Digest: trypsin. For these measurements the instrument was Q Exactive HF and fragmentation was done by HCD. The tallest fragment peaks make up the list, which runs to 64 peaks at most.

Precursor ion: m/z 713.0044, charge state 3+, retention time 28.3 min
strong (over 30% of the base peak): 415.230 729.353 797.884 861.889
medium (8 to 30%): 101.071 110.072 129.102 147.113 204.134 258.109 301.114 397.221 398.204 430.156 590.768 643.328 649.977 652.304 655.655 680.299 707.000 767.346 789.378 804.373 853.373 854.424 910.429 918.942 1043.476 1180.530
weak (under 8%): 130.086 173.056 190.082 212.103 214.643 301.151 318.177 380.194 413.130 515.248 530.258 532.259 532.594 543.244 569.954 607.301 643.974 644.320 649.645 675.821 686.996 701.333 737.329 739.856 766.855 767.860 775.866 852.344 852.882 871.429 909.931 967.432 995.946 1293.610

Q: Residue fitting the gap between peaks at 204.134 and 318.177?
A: Subtraction gives 114.043, which matches the residue mass of asparagine (N) (114.043).

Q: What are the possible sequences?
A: GDQELHGDQTRIQEDPNGK
Estimated probability: 99%
Could also be: n/a

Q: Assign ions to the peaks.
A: immonium Q at 101.071, immonium H at 110.072, y1-H2O at 129.102, y1-NH3 at 130.086, y1 at 147.113, b2 at 173.056, y2 at 204.134, internal PN at 212.103, internal QE at 258.109, b3 at 301.114, y3-NH3 at 301.151, y3 at 318.177, internal ELH at 380.194, y4-H2O at 397.221, y4-NH3 at 398.204, b4-NH3 at 413.130, y4 at 415.230, b4 at 430.156, a5 at 515.248, y5 at 530.258, b5 at 543.244, y11 2+ at 643.328, a6 at 652.304, y17 3+ at 655.655, b12 2+ at 675.821, b6 at 680.299, parent-H2O 3+ at 707.000, y13 2+ at 729.353, b7 at 737.329, b13 2+ at 739.856, y14 2+ at 797.884, b14 2+ at 804.373, b8 at 852.344, b15-H2O 2+ at 852.882, b15-NH3 2+ at 853.373, y15 2+ at 854.424, b15 2+ at 861.889, y16-H2O 2+ at 909.931, y16-H2O 2+ isotope at 910.429, y16 2+ at 918.942, b17 2+ at 967.432, b18 2+ at 995.946